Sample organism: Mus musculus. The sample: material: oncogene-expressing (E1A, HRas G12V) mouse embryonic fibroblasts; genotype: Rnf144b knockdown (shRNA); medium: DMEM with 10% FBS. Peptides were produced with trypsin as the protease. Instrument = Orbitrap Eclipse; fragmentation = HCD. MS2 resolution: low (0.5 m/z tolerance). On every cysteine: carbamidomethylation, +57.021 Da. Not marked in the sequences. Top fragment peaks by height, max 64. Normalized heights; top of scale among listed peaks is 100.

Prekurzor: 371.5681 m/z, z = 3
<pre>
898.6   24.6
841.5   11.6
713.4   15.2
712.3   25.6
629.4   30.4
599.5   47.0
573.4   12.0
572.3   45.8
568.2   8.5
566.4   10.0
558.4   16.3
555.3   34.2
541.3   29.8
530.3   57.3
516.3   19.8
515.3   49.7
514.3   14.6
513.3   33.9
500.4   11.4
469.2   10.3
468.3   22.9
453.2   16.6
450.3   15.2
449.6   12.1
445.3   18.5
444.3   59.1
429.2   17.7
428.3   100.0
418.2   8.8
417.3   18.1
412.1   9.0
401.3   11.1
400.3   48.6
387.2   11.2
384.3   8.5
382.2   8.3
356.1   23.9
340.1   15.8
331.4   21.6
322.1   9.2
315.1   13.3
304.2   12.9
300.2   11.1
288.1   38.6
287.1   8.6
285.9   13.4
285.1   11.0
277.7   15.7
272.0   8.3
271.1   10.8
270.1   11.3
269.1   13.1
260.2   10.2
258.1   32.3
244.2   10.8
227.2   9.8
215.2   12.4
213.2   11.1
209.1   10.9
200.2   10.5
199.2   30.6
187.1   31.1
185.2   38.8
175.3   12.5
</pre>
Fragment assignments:
y(2)	288.1
y(3)	387.2
b(4)	428.3
b(4) isotope	429.2
y(4)	444.3
y(4) isotope	445.3
y(8)++	450.3
b(5)	541.3
y(5)	572.3
y(5) isotope	573.4
ID: RGTLIQGVLR
Reliability: 99%
Modifications: none | Chemical formula: C48H89N17O13 | Theoretical neutral mass: 1111.6826 Da | Precursor error: -0.1 ppm | Share of listed intensity explained: 26% | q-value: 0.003 | From protein: DIS3-like exonuclease 2 (Dis3l2, Q8CI75) | Species: Mus musculus | Measured neutral mass: 1111.682 Da | Order taken from the database: R1-G2, T3-L4, L9-R10